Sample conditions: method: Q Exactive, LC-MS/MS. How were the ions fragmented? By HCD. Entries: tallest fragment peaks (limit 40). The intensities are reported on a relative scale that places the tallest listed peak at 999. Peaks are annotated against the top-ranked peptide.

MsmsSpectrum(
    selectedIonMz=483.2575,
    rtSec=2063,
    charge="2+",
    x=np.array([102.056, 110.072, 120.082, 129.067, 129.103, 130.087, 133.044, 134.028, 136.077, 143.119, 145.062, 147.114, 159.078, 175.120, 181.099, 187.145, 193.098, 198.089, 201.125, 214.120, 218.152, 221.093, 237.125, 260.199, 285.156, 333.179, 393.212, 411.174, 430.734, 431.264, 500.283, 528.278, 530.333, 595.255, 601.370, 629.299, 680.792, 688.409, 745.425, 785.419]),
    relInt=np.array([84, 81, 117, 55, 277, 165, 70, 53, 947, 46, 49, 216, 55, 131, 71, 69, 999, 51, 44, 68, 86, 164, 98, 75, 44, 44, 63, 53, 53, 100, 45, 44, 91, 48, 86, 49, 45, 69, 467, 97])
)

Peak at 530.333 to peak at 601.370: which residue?
For a gap of 71.037, the match is alanine (A), with residue mass 71.037.

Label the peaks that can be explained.
193.098 a2 | 136.077 immonium Y | 745.425 y8 | 129.103 y1-H2O | 147.114 y1 | 130.087 y1-NH3 | 221.093 b2 | 431.264 y4 | 530.333 y5 | 218.152 y2 | 601.370 y6 | 688.409 y7 | 214.120 int(VN) | 159.078 int(SA) | 145.062 int(GS) | 201.125 y2-NH3 | 285.156 int(AVN)

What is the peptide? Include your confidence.
GYGSAVNVAK
Probability correct: 90%